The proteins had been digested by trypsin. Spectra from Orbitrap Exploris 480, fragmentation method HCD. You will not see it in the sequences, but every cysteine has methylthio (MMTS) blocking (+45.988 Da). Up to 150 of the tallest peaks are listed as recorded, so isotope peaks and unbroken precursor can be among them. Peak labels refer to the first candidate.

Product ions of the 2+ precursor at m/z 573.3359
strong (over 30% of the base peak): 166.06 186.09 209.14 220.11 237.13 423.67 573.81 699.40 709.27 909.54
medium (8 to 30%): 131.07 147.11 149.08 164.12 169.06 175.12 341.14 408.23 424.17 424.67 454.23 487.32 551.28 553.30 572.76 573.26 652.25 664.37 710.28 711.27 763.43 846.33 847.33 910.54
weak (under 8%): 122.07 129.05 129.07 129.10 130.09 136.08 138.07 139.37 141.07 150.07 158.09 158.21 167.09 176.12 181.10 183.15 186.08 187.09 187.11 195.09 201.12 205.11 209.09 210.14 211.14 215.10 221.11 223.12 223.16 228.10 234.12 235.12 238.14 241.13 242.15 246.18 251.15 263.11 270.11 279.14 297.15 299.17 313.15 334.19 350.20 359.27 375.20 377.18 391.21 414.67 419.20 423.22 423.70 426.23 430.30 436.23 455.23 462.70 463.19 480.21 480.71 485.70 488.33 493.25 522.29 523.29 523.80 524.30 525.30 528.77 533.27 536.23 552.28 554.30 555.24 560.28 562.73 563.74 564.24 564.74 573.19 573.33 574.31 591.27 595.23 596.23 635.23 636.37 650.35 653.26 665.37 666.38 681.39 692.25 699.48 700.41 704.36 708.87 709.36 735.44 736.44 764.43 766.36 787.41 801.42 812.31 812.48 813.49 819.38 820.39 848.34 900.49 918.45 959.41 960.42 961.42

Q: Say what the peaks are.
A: 147.11 (y1) | 246.18 (y2) | 359.27 (y3) | 430.30 (y4) | 487.32 (y5) | 699.40 (y7) | 350.20 (y7++) | 812.48 (y8) | 909.54 (y9) | 523.80 (y10++) | 237.13 (b2) | 334.19 (b3) | 787.41 (b8) | 900.49 (b9) | 129.10 (y1-H2O) | 130.09 (y1-NH3) | 681.39 (y7-H2O) | 209.14 (a2) | 242.15 (int GAL) | 270.11 (int PDG) | 341.14 (int PDGA) | 423.22 (int PLPD) | 454.23 (int PDGAL) | 551.28 (int PLPDGA) | 553.30 (int PDGALV) | 210.14 (a2 isotope) | 238.14 (b2 isotope) | 455.23 (int PDGAL isotope) | 488.33 (y5 isotope) | 524.30 (y10++ isotope) | 552.28 (int PLPDGA isotope) | 554.30 (int PDGALV isotope) | 700.41 (y7 isotope) | 813.49 (y8 isotope) | 910.54 (y9 isotope)

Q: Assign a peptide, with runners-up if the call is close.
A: VHPLPDGALVK
Chance of being right: 99%
Close rivals: none close

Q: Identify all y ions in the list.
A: y1, y2, y3, y4, y5, y7, y8, y9 and y10.

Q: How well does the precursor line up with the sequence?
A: The theoretical m/z is 573.3375, which gives an error of -2.8 ppm.